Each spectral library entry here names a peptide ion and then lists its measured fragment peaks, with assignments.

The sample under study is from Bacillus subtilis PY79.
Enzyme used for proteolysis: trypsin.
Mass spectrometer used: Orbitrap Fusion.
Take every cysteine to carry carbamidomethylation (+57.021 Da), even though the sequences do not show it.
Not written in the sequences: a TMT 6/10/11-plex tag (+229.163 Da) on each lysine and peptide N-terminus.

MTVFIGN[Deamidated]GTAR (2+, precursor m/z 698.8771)
158.093 63 y1-NH3
175.119 205 y1
176.160 50
188.160 65
229.130 66 y2-NH3
230.171 420 tag ion
248.181 67
259.266 999
333.217 103 a1
361.212 152 b1
387.200 54 y4-NH3
404.226 756 y4
418.233 48
434.265 45 a2
462.260 223 b2
473.248 61
501.243 57 y5-H2O
502.284 90
519.254 95 y5
533.334 64 a3
559.249 44 y6-NH3
561.328 270 b3
576.275 53 y6
615.368 63
680.402 52 a4
686.405 94
708.397 352 b4
718.443 71
799.489 55
821.481 100 b5
836.428 84 y8
878.503 68 b6
935.497 54 y9
993.529 121 b7
1036.543 102 y10
1167.583 48
1221.602 66
1238.617 250
1396.749 334 p
1936.053 49
Probability: 99%

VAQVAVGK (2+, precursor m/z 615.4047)
110.072 14
176.160 48
188.160 44
200.104 26 internal-AQ
230.171 449 tag ion
248.182 43
259.264 999
275.173 14
299.172 35 internal-AQV
301.245 163 a1
329.240 200 b1
370.210 26 internal-AQVA
372.282 27 a2
376.277 76 y1
400.277 141 b2
417.303 16
433.299 210 y2
445.298 18
500.341 52 a3
516.304 20
528.336 273 b3
532.368 127 y3
583.871 17
599.410 51 a4
603.405 216 y4
606.893 19 p-NH3(2+)
627.405 171 b4
670.448 14 a5
698.442 206 b5
702.473 108 y5
769.517 18 a6
797.511 96 b6
813.507 34 y6-NH3
830.532 57 y6
854.533 27 b7
901.569 182 y7
1000.637 49
1054.652 36
1071.671 369
1229.802 672 p
Probability: 99%